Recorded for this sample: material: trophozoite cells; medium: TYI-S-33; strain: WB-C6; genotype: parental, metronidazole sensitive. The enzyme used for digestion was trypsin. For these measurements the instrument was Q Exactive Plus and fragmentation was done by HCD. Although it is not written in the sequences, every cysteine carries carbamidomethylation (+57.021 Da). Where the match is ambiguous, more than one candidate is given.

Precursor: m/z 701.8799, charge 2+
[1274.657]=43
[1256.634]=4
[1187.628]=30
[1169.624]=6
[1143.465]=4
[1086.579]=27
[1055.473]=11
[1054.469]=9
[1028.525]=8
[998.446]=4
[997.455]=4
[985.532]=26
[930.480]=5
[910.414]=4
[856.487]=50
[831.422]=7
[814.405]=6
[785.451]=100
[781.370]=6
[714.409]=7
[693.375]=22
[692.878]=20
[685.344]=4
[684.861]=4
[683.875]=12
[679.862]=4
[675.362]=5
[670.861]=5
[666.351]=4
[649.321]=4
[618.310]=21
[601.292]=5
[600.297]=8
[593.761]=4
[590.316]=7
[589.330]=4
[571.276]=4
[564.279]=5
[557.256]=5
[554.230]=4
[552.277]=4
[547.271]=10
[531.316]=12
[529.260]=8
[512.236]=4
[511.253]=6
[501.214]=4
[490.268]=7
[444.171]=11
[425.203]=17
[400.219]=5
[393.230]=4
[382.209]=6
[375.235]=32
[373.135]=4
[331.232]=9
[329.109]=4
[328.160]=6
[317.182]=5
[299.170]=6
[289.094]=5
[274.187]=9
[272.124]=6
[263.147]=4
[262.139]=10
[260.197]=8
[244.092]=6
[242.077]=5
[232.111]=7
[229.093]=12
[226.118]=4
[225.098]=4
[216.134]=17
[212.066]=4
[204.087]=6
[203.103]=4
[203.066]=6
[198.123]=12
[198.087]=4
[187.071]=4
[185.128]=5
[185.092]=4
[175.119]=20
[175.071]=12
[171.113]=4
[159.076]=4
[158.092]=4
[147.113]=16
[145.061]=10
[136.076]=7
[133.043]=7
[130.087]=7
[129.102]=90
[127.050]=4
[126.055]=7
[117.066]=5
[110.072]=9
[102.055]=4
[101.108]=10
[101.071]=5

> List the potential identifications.
KSTTEAPVVDVTR - very high

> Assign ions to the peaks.
a1 at 101.108; imm(E) at 102.055; y1-NH3 at 158.092; y1 at 175.119; int TT-H2O at 185.092; b2-H2O at 198.123; int TT at 203.103; b2 at 216.134; b3-H2O at 299.170; b3 at 317.182; y3 at 375.235; y7^2 at 393.230; b4-H2O at 400.219; b5-H2O at 529.260; b5 at 547.271; y5 at 589.330; a6 at 590.316; b6-H2O at 600.297; b6 at 618.310; precursor-H2O^2 at 692.878; precursor-H2O^2+i at 693.375; y7 at 785.451; y8 at 856.487; y9 at 985.532; b10 at 1028.525; y10 at 1086.579; y11-H2O at 1169.624; y11 at 1187.628; y12 at 1274.657

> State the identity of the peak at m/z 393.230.
The peak at m/z 393.230 is the ion y7^2, which here means the last 7 residues (PVVDVTR), charge 2+.

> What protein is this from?
Ribosomal protein L27a (GL50803_0016310, A8BZ78, Giardia intestinalis), residues 94 to 106.